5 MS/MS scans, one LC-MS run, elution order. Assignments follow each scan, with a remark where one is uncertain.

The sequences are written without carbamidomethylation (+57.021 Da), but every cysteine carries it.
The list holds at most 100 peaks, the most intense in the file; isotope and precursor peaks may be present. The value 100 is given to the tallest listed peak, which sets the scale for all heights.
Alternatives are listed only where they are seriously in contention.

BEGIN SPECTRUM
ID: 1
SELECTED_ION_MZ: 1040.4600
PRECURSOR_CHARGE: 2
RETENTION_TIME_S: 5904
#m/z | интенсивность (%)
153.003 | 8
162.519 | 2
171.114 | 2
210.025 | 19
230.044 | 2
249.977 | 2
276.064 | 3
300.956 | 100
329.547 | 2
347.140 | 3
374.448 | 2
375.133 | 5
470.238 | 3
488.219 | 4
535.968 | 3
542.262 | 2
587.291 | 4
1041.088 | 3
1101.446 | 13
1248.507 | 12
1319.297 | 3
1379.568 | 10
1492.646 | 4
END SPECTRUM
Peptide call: VLCDVIMFGENESDGHEK via the M+1 peak (confidence 0.90)
Annotation: {"470.238": "y4", "1101.446": "y10", "1248.507": "y11", "1379.568": "y12", "1492.646": "y13", "488.219": "b4", "587.291": "b5", "375.133": "internal CDV"}

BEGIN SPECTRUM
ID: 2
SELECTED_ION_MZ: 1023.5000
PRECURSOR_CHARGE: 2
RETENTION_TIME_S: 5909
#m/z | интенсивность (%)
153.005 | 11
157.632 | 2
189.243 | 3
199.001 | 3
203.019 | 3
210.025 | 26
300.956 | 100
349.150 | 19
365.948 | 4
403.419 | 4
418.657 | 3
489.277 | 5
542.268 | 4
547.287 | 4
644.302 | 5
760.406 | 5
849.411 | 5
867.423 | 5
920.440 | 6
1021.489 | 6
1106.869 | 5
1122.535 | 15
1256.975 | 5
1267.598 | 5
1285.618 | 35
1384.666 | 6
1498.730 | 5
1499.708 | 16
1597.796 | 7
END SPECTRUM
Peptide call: GYQVVNVYTTASSADNLSR via the M+1 peak (confidence 0.98)
Annotation: {"489.277": "y4", "849.411": "y8", "920.440": "y9", "1021.489": "y10", "1122.535": "y11", "1384.666": "y13", "1597.796": "y15", "349.150": "b3", "547.287": "b5", "760.406": "b7", "1267.598": "y12-H2O", "644.302": "b6-NH3"}

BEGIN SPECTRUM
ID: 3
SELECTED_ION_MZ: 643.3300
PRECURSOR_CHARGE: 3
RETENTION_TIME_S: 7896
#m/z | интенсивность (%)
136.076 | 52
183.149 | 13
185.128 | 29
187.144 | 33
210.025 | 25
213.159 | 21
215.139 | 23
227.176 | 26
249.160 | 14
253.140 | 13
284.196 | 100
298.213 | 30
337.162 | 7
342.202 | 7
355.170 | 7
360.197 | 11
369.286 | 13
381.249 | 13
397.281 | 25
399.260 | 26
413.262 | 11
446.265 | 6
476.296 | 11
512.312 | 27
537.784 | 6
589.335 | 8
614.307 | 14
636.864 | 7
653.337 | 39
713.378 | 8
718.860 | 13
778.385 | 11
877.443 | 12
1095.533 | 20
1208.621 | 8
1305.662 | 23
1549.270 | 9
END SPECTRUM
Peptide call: LTYLMPISMVTENMKR via the M+1 peak (confidence 0.90)
Annotation: {"778.385": "y6", "877.443": "y7", "1095.533": "y9", "1208.621": "y10", "1305.662": "y11", "653.337": "y11++", "718.860": "y12++", "215.139": "b2", "360.197": "b3-H2O", "187.144": "a2", "136.076": "imm(Y)"}

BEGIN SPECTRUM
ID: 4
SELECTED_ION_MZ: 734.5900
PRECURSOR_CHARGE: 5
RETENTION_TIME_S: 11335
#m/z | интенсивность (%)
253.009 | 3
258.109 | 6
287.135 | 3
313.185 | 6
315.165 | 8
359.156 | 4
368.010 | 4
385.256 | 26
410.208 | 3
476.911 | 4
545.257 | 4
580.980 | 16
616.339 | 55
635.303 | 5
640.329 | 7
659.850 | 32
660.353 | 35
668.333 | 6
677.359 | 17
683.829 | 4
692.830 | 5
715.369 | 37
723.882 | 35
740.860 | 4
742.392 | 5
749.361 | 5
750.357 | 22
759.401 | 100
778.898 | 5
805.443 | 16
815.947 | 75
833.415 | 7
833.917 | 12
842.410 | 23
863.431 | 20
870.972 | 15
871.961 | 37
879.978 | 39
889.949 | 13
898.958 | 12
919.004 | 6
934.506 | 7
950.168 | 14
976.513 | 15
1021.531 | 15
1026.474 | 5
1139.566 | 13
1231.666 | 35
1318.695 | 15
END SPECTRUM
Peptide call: SVQETLYPSEHIADLLIQLAQSPLSEKYEPLR via the M+1 peak (confidence 0.98)
Annotation: {"385.256": "y3", "677.359": "y5", "805.443": "y6", "934.506": "y7", "1021.531": "y8", "1231.666": "y10", "616.339": "y10++", "1318.695": "y11", "659.850": "y11++", "723.882": "y12++", "759.401": "y13++", "815.947": "y14++", "879.978": "y15++", "315.165": "b3", "545.257": "b5", "692.830": "b12++", "842.410": "b15++", "898.958": "b16++", "715.369": "y12-NH3++", "870.972": "y15-H2O++", "640.329": "b6-H2O", "683.829": "b12-H2O++", "833.415": "b15-H2O++", "833.917": "b15-NH3++", "889.949": "b16-H2O++", "258.109": "internal QE", "287.135": "internal AQS", "313.185": "internal QLA", "359.156": "internal QET", "660.353": "y11++ 13C"}

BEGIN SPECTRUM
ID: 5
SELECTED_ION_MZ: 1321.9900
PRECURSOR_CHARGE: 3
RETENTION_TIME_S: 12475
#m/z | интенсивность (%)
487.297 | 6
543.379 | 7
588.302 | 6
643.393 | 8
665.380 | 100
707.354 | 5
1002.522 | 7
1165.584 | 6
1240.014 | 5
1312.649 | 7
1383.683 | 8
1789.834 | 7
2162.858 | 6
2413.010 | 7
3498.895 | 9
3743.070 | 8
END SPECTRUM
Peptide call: ITQSLIVSPYVIDSWVNVCN(+0.98)GYAAFYGCLGQAQIR (confidence 0.55)
Annotation: {"487.297": "y4", "1002.522": "y9", "1165.584": "y10", "1312.649": "y11", "1383.683": "y12", "1789.834": "y16", "588.302": "internal PYVID"}

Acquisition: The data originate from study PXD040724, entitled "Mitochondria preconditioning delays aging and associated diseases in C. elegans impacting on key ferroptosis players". Taxon: Caenorhabditis elegans. The study asks whether mild iron depletion, through frataxin silencing or the iron chelator bipyridine, protects C. elegans against hypoxia-, age- and proteotoxicity-induced neuromuscular decline, possibly by counteracting ferroptosis. Proteomics of worm lysates was used to examine the mechanism. Digestion: trypsin. Instrument of acquisition: Q Exactive.